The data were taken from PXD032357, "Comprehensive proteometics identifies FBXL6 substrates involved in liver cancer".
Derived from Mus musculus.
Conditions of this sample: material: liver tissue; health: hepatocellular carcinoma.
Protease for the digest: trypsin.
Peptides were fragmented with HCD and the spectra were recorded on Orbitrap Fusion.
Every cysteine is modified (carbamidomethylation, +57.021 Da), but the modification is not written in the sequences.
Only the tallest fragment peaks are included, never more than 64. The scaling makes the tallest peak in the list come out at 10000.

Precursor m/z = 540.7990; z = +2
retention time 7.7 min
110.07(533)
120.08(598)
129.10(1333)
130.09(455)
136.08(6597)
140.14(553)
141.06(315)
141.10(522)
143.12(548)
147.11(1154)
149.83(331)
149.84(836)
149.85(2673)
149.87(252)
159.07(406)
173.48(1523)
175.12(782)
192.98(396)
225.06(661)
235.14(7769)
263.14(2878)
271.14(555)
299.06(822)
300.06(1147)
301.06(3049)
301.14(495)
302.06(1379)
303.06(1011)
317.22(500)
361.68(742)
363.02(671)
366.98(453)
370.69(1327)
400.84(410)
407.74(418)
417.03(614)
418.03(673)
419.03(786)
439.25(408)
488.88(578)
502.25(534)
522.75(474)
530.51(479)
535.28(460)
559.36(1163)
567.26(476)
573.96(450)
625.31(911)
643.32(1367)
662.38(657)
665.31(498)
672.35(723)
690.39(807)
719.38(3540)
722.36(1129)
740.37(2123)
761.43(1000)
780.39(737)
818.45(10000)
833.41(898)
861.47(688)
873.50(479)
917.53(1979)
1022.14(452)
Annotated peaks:
147.11 → y1
317.22 → y3
559.36 → y4
719.38 → y5
818.45 → y6
263.14 → b2
129.10 → y1-H2O
130.09 → y1-NH3
235.14 → a2
136.08 → Imm-Y
Proposed peptide: YVVCK(gg)GLK
Estimated confidence: almost certain
Other possibilities: -
Modified residues: a diglycine remnant of ubiquitin on K5 | Error: +3.4 ppm | Bond coverage: 5 of 7 | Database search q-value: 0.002 | Species: Mus musculus | Observed mass: 1079.583 Da